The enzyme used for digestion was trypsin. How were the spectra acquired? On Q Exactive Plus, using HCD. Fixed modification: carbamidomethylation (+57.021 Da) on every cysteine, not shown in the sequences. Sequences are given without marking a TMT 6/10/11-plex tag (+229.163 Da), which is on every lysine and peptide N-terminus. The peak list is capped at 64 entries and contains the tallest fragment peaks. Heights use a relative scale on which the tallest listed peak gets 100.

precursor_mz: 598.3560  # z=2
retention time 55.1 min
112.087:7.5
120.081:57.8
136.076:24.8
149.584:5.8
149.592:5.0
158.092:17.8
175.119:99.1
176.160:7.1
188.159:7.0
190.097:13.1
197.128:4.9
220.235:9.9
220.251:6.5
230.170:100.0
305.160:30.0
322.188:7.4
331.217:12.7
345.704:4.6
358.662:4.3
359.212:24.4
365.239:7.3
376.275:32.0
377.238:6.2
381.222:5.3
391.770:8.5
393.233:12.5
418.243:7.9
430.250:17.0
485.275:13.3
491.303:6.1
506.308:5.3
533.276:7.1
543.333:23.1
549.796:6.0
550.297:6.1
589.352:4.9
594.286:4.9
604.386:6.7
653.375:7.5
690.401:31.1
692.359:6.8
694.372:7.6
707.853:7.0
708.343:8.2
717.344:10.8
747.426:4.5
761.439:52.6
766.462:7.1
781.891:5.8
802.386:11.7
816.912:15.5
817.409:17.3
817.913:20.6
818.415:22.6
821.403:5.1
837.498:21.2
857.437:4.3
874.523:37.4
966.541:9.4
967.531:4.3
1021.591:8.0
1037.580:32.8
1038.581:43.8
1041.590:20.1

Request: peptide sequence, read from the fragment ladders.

Neutral precursor mass: 1194.697 Da, from m/z 598.3560 at charge 2+.

y series, read from the C-terminus, beginning at water plus a proton (19.018):
y1 175.119: +156.101 = R
y2 322.188: +147.069 = F
y4 506.308: +184.120 = a gap, perhaps A + L/I
y5 653.375: +147.067 = F
y6 766.462: +113.087 = L/I
y7 837.498: +71.036 = A
Final y -> MH+: 358.21 = E with the terminal +229.16

The b-ion series, read from the N-terminus, with a start of 1.007 (one proton):
b1 359.212: +358.205 = E with the terminal +229.16
b2 430.250: +71.038 = A
b3 543.333: +113.083 = L/I
b4 690.401: +147.068 = F
b5 761.439: +71.038 = A
b6 874.523: +113.084 = L/I
b7 1021.591: +147.068 = F
Between the last b ion and the whole peptide (MH+ - H2O): 156.10 = R

Record: peptide EALFALFR, matched; mass 1194.696 Da, calculated. The masses do not tell L from I, so that choice is not read from the ladders.

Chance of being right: 99%
Peak identities: imm R-17 = 112.087; imm F = 120.081; y1-17 = 158.092; y1 = 175.119; cleaved tag = 230.170; y2-17 = 305.160; y2 = 322.188; a1 = 331.217; b1 = 359.212; y3-17 = 418.243; b2 = 430.250; y4 = 506.308; b3 = 543.333; precursor-18^2 = 589.352; y5 = 653.375; b4 = 690.401; b5 = 761.439; y6 = 766.462; y7 = 837.498; b6 = 874.523; b7 = 1021.591